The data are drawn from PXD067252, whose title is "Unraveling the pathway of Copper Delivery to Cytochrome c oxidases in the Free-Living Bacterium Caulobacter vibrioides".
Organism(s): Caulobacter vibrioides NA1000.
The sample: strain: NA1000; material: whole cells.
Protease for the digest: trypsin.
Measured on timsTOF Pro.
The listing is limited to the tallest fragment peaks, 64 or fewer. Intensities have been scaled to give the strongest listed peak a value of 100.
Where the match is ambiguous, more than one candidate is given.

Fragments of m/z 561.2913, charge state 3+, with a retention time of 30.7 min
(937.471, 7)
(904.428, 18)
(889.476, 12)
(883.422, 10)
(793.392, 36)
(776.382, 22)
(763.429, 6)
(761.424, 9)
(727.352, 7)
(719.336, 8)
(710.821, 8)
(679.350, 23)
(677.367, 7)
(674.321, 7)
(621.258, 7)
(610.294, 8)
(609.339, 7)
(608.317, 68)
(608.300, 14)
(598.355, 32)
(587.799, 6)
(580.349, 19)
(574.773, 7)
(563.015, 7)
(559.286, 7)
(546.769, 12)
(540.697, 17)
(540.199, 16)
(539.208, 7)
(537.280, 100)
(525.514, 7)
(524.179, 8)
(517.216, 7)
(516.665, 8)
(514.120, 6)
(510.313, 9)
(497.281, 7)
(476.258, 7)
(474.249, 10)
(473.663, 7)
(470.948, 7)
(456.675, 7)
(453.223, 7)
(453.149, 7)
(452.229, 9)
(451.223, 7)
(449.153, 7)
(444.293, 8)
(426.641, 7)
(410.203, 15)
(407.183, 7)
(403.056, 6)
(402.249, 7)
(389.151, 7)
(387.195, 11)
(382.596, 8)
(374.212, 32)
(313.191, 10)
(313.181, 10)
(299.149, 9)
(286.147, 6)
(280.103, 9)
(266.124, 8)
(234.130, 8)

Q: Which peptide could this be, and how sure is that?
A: IAQLTAYQNAAYAQR (0.99)

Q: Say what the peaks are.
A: 374.21 is y3+, 537.28 is y4+, 608.32 is y5+, 679.35 is y6+, 793.39 is y7+, 313.19 is b3+, 598.36 is b6+, 761.42 is b7+, 889.48 is b8+, 286.15 is y2-NH3+, 776.38 is y7-NH3+, 904.43 is y8-NH3+, 580.35 is b6-H2O+

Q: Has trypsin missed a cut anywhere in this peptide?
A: No missed sites.

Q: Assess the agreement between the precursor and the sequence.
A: A theoretical m/z of 561.2934 puts the error at -3.7 ppm.

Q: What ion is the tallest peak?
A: m/z 537.280 = y4+; the last 4 residues (YAQR), charge 1+.

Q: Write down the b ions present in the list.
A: b3, b6, b7 and b8.